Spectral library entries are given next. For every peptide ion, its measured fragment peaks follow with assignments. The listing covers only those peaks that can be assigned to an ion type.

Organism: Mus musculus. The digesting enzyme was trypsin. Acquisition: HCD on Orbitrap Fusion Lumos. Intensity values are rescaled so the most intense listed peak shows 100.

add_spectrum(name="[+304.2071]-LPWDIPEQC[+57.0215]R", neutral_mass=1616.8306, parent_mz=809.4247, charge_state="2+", data=[(158.092, 3, "y1-NH3"), (175.119, 7, "y1"), (199.107, 1, "int. PE-CO"), (227.103, 3, "int. PE"), (256.145, 1, "int. PW-CO"), (284.139, 3, "int. PW"), (305.215, 27, "whole tag"), (318.123, 3, "y2-NH3"), (335.150, 3, "y2"), (355.162, 5, "int. PEQ"), (390.304, 41, "a1"), (399.167, 14, "int. PWD"), (418.299, 80, "b1"), (445.198, 1, "y3-H2O"), (446.182, 3, "y3-NH3"), (463.209, 15, "y3"), (512.252, 4, "int. PWDI"), (515.195, 3, "int. PEQC[+57.0215]"), (515.352, 1, "b2"), (592.252, 2, "y4"), (672.278, 18, "y5-NH3"), (673.437, 1, "a3"), (689.305, 29, "y5"), (701.433, 2, "b3"), (738.347, 1, "int. PWDIPE"), (784.379, 2, "y6-H2O"), (785.364, 5, "y6-NH3"), (800.911, 1, "p-NH3(2+)"), (802.389, 100, "y6"), (816.459, 27, "b4"), (900.390, 2, "y7-NH3"), (901.548, 2, "a5"), (917.417, 9, "y7"), (929.542, 8, "b5"), (1103.496, 5, "y8"), (1182.537, 2, "y9-H2O"), (1183.518, 5, "y9-NH3"), (1200.548, 94, "y9")])
Certainty: firm, 99%

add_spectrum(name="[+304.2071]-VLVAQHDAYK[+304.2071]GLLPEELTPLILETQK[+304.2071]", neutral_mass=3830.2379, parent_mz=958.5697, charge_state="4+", data=[(110.071, 10, "imm. H"), (183.149, 23, "int. LP-CO"), (199.108, 7, "int. TP"), (199.181, 6, "int. LL-CO"), (211.144, 43, "int. LP"), (215.139, 4, "int. LT"), (227.103, 12, "int. PE"), (227.176, 6, "int. LL"), (243.134, 6, "int. EL"), (305.215, 13, "whole tag"), (312.192, 8, "int. LTP"), (324.229, 22, "int. LLP"), (340.716, 4, "y3(2+)"), (356.146, 26, "int. PEE"), (404.283, 19, "b1"), (425.276, 4, "int. LTPL"), (437.311, 6, "int. PLIL"), (441.235, 4, "int. ELTP"), (451.320, 76, "y1"), (469.229, 15, "int. LPEE"), (476.799, 7, "b6(2+)"), (517.368, 19, "b2"), (534.313, 31, "b7(2+)"), (561.370, 5, "y2-H2O"), (562.352, 17, "y2-NH3"), (566.355, 6, "y7-NH3(2+)"), (569.831, 26, "b8(2+)"), (570.278, 9, "int. PEELT"), (578.679, 19, "b10(3+)"), (579.381, 44, "y2"), (597.686, 34, "b11(3+)"), (616.436, 28, "b3"), (623.389, 8, "y8(2+)"), (635.381, 53, "b12(3+)"), (651.363, 7, "b9(2+)"), (662.417, 4, "y3-H2O"), (667.330, 4, "int. PEELTP"), (667.406, 7, "int. AYK[+304.2071]"), (673.076, 78, "b13(3+)"), (680.427, 76, "y3"), (687.473, 17, "b4"), (716.501, 6, "int. K[+304.2071]GLL"), (748.440, 13, "b15(3+)"), (791.456, 55, "b16(3+)"), (809.470, 62, "y4"), (815.532, 28, "b5"), (829.149, 17, "b17(3+)"), (862.832, 19, "b18(3+)"), (867.515, 16, "b10(2+)"), (895.182, 14, "b19(3+)"), (904.543, 10, "y5-H2O"), (905.533, 4, "y5-NH3"), (922.554, 57, "y5"), (932.877, 4, "b20(3+)"), (933.213, 8, "b20(3+) M+1"), (952.568, 74, "b12(2+)"), (1009.109, 100, "b13(2+)"), (1035.640, 18, "y6"), (1067.618, 13, "b7"), (1122.159, 7, "b15(2+)"), (1138.649, 6, "b8"), (1148.718, 6, "y7"), (1186.676, 15, "b16(2+)"), (1227.771, 5, "y8-H2O"), (1228.756, 4, "y8-NH3"), (1243.222, 10, "b17(2+)"), (1245.777, 31, "y8"), (1284.731, 9, "b18-H2O(2+)"), (1293.745, 8, "b18(2+)"), (1301.717, 4, "b9")])
Certainty: firm, 99%